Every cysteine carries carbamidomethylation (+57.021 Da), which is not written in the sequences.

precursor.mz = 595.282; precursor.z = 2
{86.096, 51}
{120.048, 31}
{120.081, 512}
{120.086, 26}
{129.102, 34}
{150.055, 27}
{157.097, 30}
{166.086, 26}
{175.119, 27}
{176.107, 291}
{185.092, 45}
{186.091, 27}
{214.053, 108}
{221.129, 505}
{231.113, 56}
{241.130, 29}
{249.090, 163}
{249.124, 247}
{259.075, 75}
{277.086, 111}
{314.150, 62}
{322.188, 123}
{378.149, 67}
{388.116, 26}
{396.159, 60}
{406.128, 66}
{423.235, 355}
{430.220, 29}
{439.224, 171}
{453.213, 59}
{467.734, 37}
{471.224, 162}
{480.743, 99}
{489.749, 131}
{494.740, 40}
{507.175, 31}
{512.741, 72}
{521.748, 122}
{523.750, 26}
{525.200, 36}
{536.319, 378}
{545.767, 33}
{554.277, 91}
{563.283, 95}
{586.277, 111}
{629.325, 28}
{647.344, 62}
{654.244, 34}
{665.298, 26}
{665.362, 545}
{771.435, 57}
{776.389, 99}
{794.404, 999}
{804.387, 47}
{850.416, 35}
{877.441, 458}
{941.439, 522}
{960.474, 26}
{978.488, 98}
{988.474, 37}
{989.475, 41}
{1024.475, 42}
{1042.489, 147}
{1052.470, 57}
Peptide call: FTM(+15.99)EEITRF
Conf.: 0.99
PTMs: oxidation on M3
Elemental formula: C53H80N12O17S
Calculated monoisotopic mass: 1188.5485 Da
Bonds covered: 8 of 8
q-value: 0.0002
Precursor neutral mass: 1188.549 Da
Peak labels: 86.096 [imm L/I], 120.081 [imm F], 166.086 [y1], 221.129 [a2], 231.113 [b2-H2O], 249.090 [int TM(+15.99)], 249.124 [b2], 259.075 [int M(+15.99)E-H2O], 277.086 [int M(+15.99)E], 322.188 [y2], 378.149 [b3-H2O], 388.116 [int M(+15.99)EE-H2O], 396.159 [b3], 406.128 [int M(+15.99)EE], 423.235 [y3], 439.224 [y7-CH4SO^2], 471.224 [y7^2], 489.749 [y8-CH4SO^2], 507.175 [int TM(+15.99)EE], 512.741 [b8^2], 521.748 [y8^2], 525.200 [b4], 536.319 [y4], 563.283 [p-CH4SO^2], 586.277 [p-H2O^2], 654.244 [b5], 665.362 [y5], 776.389 [y6-H2O], 794.404 [y6], 877.441 [y7-CH4SO], 941.439 [y7], 960.474 [b8-CH4SO], 978.488 [y8-CH4SO], 1024.475 [b8], 1042.489 [y8]

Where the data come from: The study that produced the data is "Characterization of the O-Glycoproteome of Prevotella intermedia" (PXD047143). Sample from Prevotella intermedia ATCC 25611 = DSM 20706. The sample: strain: ATCC 25611. The peptides come from proteins digested with trypsin. The instrument was Orbitrap Fusion Lumos.